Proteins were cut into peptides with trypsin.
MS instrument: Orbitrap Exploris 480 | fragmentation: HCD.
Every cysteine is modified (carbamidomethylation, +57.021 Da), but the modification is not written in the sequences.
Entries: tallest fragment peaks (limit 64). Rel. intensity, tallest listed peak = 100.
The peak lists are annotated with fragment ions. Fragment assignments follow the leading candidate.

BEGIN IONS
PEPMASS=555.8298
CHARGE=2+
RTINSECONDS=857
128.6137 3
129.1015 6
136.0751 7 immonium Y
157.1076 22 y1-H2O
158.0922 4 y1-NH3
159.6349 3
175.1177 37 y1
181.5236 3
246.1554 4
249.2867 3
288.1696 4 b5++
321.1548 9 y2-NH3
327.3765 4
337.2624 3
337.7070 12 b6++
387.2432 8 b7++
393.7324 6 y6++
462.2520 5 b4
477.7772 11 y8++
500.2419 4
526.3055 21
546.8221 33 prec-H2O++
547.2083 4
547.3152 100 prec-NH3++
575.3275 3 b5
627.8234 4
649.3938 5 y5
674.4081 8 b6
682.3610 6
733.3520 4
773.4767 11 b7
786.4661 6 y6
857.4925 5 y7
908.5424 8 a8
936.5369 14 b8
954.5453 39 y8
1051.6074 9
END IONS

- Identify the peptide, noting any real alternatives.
  RPAHIVVYR
Probability: 99%
Next best: none in contention

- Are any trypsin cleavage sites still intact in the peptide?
  No.